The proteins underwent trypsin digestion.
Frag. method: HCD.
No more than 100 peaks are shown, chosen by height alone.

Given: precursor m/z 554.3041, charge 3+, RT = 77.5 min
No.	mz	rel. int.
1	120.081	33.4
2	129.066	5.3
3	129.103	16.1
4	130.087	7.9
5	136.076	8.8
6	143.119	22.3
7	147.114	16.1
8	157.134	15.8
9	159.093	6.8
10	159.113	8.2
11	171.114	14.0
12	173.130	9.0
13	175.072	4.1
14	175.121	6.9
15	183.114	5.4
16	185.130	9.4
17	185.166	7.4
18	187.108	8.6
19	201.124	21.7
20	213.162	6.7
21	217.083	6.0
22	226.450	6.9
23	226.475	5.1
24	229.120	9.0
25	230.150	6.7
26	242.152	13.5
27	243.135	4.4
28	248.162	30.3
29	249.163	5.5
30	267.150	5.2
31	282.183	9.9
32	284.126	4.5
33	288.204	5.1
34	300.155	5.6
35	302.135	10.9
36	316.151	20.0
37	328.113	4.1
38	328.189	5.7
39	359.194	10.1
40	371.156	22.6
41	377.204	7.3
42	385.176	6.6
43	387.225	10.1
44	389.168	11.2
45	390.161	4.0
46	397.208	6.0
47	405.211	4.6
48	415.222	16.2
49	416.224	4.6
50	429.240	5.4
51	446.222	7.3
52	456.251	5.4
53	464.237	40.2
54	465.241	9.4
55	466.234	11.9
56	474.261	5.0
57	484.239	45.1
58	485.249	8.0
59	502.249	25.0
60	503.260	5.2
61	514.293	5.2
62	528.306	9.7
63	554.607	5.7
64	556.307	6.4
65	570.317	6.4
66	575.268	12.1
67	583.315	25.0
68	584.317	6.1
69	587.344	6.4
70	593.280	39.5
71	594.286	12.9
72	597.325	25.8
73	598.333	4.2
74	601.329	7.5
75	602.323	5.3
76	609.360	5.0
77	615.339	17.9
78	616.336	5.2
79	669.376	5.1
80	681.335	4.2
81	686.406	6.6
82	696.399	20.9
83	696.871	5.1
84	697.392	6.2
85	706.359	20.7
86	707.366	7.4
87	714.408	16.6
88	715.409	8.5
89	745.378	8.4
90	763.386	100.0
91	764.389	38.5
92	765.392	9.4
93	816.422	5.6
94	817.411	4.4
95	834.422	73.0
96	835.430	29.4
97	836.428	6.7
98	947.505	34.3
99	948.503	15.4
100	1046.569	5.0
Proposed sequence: LSVSDLVLAGLESETK
P(correct): 99%
Mass error: -1.6 ppm
Order not shown by the fragments: L1-S2, V3-S4
Fragment ions:
y7: 763.386
y8: 834.422
b5-H2O: 484.239
y4: 464.237
y5: 593.280
y7+i: 764.389
y9: 947.505
y2: 248.162
y8+i: 835.430
b6-H2O: 597.325
b5: 502.249
int GL-CO: 143.119
b2: 201.124
b7-H2O: 696.399
y6: 706.359
int SDL: 316.151
b6: 615.339
b7: 714.408
int VSDL: 415.222
y1: 147.114
y1-H2O: 129.103
int LA-CO: 157.134
y9+i: 948.503
int GL: 171.114
int LAG: 242.152
y5+i: 594.286
y5-H2O: 575.268
int SVSD: 389.168
int VSD: 302.135
y3-H2O: 359.194
b4: 387.225
b3-H2O: 282.183
y4+i: 465.241
int LA: 185.130
y7+2i: 765.392
int DL: 229.120
a2: 173.130
int SV: 187.108
b7+i: 715.409
y7-H2O: 745.378
int SV-CO: 159.113
y1-NH3: 130.087
int LV-CO: 185.166
y6+i: 707.366
y4-H2O: 446.222
y3: 377.204
int LV: 213.162
y2-H2O: 230.150
y8+2i: 836.428
a7: 686.406
a6: 587.344
int ES: 217.083
int DLV: 328.189
int GLE: 300.155
y8-H2O: 816.422
y2+i: 249.163
b2-H2O: 183.114
int AG: 129.066
y10: 1046.569
y9^2: 474.261
int VSDL+i: 416.224
int VSD-H2O: 284.126
int LE: 243.135
b6-H2O+i: 598.333